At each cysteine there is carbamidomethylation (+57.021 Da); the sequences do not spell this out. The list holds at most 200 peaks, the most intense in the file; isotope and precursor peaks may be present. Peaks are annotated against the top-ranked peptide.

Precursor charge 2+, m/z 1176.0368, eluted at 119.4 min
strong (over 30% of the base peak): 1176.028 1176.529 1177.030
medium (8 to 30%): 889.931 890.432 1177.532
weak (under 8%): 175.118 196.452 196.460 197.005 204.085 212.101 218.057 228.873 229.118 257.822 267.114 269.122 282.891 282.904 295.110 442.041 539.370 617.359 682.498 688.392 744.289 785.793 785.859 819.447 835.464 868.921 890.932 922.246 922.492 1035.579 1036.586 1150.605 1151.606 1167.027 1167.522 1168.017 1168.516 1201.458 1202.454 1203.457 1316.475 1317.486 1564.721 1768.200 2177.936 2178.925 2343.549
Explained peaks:
175.118 y1
617.359 y5
688.392 y6
835.464 y7
922.492 y8
1035.579 y9
1150.605 y10
889.931 y15(2+)
295.110 b2
1201.458 b9
1316.475 b10
267.114 a2
1167.027 parent-H2O(2+)
1167.522 parent-NH3(2+)
1176.028 parent(2+)
229.118 internal DI
890.432 y15(2+) M+1
890.932 y15(2+) M+2
1036.586 y9 M+1
1151.606 y10 M+1
1168.017 parent-NH3(2+) M+1
1168.516 parent-NH3(2+) M+2
1176.529 parent(2+) M+1
1177.030 parent(2+) M+2
1177.532 parent(2+) M+3
1202.454 b9 M+1
1203.457 b9 M+2
1317.486 b10 M+1
Interpretation: YMYDNRENDDISFATLVER
P(correct): 0.99
Elemental formula: C101H151N27O36S; Calculated monoisotopic mass: 2350.0536 Da; Error: +2.3 ppm; Cleavages seen: 9 of 18; Taxon: Sparus aurata; Residues whose order the peaks leave open: Y1-M2, Y3-D4, N5-D9, T15-E18

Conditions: The sample was prepared from Sparus aurata. Conditions of this sample: material: skin mucus; treatment: hypoxia. The peptides result from digestion with trypsin. The spectra were recorded on Q Exactive.